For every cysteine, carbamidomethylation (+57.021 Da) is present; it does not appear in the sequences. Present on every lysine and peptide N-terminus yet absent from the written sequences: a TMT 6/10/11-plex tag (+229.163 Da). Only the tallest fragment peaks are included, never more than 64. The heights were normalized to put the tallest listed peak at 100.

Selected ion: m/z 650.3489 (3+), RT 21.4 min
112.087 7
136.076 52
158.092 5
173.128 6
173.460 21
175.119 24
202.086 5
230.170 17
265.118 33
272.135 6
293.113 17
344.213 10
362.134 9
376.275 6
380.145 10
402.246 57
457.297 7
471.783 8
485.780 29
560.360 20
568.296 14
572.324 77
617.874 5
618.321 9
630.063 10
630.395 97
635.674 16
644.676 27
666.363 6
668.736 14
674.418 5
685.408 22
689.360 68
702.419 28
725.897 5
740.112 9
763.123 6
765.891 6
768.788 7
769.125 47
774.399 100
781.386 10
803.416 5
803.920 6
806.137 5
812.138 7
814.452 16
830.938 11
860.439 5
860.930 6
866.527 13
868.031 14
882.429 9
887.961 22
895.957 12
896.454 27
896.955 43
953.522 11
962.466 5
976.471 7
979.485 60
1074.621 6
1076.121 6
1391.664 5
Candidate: NLDIERPTYTN[+0.9840]LNR [high, 99%]
Molecular formula: C81[13C]4H138N23[15N]O28; Calculated monoisotopic mass: 1948.0217 Da; Precursor error: +1.6 ppm; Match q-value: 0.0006; Measured neutral mass: 1948.025 Da; Residues whose order the peaks leave open: T10-N11
Annotation: 112.087 = immonium R-NH3, 136.076 = immonium Y, 158.092 = y1-NH3, 175.119 = y1, 230.170 = whole tag, 265.118 = internal TY, 272.135 = y2-NH3, 344.213 = b1, 362.134 = internal YTN[+0.9840]-H2O, 380.145 = internal YTN[+0.9840], 402.246 = y3, 457.297 = b2, 485.780 = b6^2, 568.296 = y9^2, 572.324 = b3, 618.321 = y5, 644.676 = precursor-NH3^3, 666.363 = b9^2, 685.408 = b4, 689.360 = y11^2, 765.891 = b11-NH3^2, 774.399 = b11^2, 781.386 = y6, 803.416 = y13^2, 803.920 = y13^2 isotope, 814.452 = b5, 830.938 = b12^2, 882.429 = y7, 887.961 = b13^2, 953.522 = b6-NH3, 962.466 = y8-NH3, 979.485 = y8

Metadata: Sample source (organism): Homo sapiens. Sample conditions: material: sperm from semen; clinical group: normal. Digestion of the proteins employed trypsin. Setup: Orbitrap Fusion, HCD.